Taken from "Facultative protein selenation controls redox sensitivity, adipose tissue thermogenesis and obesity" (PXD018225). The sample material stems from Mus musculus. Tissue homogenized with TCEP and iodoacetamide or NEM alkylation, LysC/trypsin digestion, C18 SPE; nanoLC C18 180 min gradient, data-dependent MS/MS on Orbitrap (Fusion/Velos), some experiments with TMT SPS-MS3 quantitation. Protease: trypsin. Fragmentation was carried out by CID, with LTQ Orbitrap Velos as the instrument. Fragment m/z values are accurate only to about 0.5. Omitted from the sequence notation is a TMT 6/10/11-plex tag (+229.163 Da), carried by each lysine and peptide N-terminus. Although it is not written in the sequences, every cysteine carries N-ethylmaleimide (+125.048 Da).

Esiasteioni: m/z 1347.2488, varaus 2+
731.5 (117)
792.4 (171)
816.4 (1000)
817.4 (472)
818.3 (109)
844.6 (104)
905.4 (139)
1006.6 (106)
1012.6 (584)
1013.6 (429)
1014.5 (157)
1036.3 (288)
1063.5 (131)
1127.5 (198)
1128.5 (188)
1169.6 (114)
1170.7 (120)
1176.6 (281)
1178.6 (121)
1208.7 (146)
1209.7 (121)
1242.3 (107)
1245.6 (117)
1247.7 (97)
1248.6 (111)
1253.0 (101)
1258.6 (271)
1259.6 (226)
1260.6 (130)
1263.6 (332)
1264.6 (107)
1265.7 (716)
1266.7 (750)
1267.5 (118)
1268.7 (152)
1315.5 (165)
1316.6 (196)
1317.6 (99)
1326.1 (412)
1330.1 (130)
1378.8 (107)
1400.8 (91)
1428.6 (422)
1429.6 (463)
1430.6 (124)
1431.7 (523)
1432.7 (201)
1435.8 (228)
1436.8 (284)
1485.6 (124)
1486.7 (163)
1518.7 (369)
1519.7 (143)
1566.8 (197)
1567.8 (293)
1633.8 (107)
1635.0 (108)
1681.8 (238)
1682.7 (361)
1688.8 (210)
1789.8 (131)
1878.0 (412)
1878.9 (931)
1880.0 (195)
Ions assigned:
731.5 → y5
844.6 → y6 +I
1012.6 → y8 +PA
1208.7 → y10 +PV
1265.7 → y11 +G
1378.8 → y12 +I
1435.8 → y13 +G
1566.8 → y14 +M
1878.0 → y17 +PTI
816.4 → b5
1127.5 → b8 +PTI
1258.6 → b9 +M
1315.5 → b10 +G
1428.6 → b11 +I
1485.6 → b12 +G
1681.8 → b14 +PV
1247.7 → y11-18
1248.6 → y11-17
817.4 → b5 isotope
1013.6 → y8 isotope
1209.7 → y10 isotope
1259.6 → b9 isotope
1429.6 → b11 isotope
Shortlist: {"VSGCDPTIMGIGPVPAINGALK": "90%"}
Theoretical neutral mass: 2692.4698 Da
Error: +4.9 ppm
Explained intensity: 44%
Cleavages seen: 9 of 21
Source protein: 3-ketoacyl-CoA thiolase, mitochondrial (Acaa2, Q8BWT1)
Position in protein: 284-305
Organism: Mus musculus
Peptide ends: one end was not made by the enzyme